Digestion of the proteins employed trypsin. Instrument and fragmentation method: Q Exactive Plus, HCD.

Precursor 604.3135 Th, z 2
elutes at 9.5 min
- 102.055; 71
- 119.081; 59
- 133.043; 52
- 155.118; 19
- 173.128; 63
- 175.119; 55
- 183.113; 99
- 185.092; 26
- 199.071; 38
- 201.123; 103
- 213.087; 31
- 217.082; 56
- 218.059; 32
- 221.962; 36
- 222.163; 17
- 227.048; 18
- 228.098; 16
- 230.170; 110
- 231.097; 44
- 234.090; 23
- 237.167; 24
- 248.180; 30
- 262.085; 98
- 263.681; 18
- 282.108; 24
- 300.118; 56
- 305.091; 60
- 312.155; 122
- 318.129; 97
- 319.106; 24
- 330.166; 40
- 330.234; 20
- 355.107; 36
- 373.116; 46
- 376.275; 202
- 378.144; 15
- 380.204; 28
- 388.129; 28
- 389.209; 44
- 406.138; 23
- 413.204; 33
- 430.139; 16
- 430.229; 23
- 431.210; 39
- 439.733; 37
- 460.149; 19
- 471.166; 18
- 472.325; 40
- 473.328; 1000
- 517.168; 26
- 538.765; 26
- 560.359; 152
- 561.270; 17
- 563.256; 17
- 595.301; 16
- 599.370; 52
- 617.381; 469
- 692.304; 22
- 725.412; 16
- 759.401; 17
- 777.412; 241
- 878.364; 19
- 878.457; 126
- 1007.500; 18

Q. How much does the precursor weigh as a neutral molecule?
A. The expression (m/z − 1.00728) × 2 evaluates to 1206.612 Da.

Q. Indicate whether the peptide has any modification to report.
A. Yes. Reportable: carbamidomethylation on C5 and a TMT 6/10/11-plex tag on K9.

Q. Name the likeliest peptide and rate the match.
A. LSETC[Carbamidomethyl]GSPK[TMT6plex] - 0.99

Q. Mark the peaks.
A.
102.055,E immonium
133.043,C(cam) immonium
173.128,a2+
183.113,b2-H2O+
185.092,internal SP
199.071,internal SE-H2O
201.123,b2+
213.087,internal ET-H2O
217.082,internal SE
218.059,internal C[Carbamidomethyl]G
230.170,whole tag
231.097,internal ET
234.090,internal TC[Carbamidomethyl]-CO
262.085,internal TC[Carbamidomethyl]
300.118,internal SET-H2O
305.091,internal C[Carbamidomethyl]GS
312.155,b3-H2O+
318.129,internal SET
319.106,internal TC[Carbamidomethyl]G
330.166,b3+
376.275,y1+
380.204,y5-H2O++
389.209,y5++
406.138,internal TC[Carbamidomethyl]GS
413.204,b4-H2O+
431.210,b4+
439.733,y6++
473.328,y2+
538.765,y8-H2O++
560.359,y3+
595.301,prec-H2O++
599.370,y4-H2O+
617.381,y4+
759.401,y5-H2O+
777.412,y5+
878.457,y6+
1007.500,y7+

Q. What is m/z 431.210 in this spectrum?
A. The peak at m/z 431.210 is the ion b4+, which here means the first 4 residues (LSET), charge 1+.

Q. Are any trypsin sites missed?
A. No, none.

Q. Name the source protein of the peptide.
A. Type IV pilus assembly protein PilM (DQK91_13395, A0A6P1ZGK6), residues 117 to 125.

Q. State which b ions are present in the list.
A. b2, b3 and b4.